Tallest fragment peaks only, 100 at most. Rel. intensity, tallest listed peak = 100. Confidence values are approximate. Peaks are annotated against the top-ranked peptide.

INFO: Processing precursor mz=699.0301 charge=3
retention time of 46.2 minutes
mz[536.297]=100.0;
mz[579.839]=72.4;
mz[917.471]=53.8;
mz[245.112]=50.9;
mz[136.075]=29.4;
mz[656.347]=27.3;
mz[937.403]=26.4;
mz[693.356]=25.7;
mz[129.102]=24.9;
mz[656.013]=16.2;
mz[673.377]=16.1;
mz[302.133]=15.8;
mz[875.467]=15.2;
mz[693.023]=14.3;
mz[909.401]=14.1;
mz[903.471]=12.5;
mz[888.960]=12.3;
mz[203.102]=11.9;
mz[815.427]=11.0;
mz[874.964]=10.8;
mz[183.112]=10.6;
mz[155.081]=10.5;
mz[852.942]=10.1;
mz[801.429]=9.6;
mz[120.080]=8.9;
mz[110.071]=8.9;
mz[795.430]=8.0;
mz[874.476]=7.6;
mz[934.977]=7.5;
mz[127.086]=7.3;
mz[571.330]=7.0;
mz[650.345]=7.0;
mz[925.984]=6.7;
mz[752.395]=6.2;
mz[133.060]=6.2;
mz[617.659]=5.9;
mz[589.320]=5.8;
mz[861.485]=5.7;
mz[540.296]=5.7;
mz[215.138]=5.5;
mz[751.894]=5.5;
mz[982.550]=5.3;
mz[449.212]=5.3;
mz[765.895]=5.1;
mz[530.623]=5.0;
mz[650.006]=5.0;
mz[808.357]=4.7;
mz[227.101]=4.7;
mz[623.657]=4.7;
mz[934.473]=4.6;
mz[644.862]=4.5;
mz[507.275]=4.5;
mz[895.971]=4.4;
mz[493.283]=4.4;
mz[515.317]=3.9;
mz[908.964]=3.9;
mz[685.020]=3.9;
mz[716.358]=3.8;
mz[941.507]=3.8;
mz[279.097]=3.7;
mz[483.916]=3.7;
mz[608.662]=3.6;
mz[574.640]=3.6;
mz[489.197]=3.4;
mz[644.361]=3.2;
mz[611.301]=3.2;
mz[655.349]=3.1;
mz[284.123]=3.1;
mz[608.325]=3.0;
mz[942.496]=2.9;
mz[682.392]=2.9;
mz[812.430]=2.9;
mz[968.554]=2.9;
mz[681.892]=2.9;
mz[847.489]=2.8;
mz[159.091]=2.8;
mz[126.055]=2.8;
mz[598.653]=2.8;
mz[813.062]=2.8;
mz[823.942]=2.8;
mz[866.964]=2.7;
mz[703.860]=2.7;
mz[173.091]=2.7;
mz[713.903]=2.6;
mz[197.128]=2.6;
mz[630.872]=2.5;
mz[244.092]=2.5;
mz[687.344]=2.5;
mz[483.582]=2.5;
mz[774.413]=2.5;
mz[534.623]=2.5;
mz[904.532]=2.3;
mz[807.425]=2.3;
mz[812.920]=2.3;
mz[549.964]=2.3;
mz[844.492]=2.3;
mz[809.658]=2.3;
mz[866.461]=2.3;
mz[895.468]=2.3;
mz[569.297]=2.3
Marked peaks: 579.839 is y10 2+; 917.471 is b15-NH3 2+; 245.112 is y2; 136.075 is imm Y; 937.403 is b7; 693.356 is precursor-NH3 3+; 302.133 is y3; 693.023 is precursor-H2O 3+; 888.960 is b14-NH3 2+; 815.427 is b13-NH3 2+; 183.112 is a2; 155.081 is internal-GP; 852.942 is y14-NH3 2+; 120.080 is imm F; 795.430 is y13-NH3 2+; 874.476 is y8; 934.977 is y15-NH3 2+ 13C; 127.086 is internal-GP-CO; 571.330 is y10-NH3 2+; 925.984 is b15 2+; 449.212 is internal-YRE; 765.895 is b12-NH3 2+; 808.357 is b6; 227.101 is y2-H2O; 934.473 is y15-NH3 2+; 644.862 is y11 2+ 13C; 507.275 is y9-NH3 2+; 716.358 is b11-NH3 2+; 279.097 is internal-YD; 574.640 is y14 3+; 489.197 is b4; 644.361 is y11 2+; 611.301 is b9 2+; 284.123 is y3-H2O; 823.942 is b13 2+; 713.903 is y12-NH3 2+; 774.413 is b12 2+
Putative peptide: [Gln->pyro-Glu]-QVYDYREKRARVVFGPE
Match confidence: 98%
Modified residues: cyclisation to pyroglutamate on the N-terminus
Elemental formula: C95H143N27O27
Monoisotopic mass: 2094.0647 Da
Explained intensity: 51%
Protein: Major vault protein (MVP, Q14764)
Residues: 469-485
Organism: Homo sapiens
Observed mass: 2094.068 Da

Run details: The sample under study is from Homo sapiens. Sample conditions: material: tumor tissue; clinical group: clear cell renal cell carcinoma; extract: HLA class II peptides (Tü39 and L243 immunoprecipitation). The peptides were measured without protease digestion. Data were collected with HCD fragmentation on LTQ Orbitrap.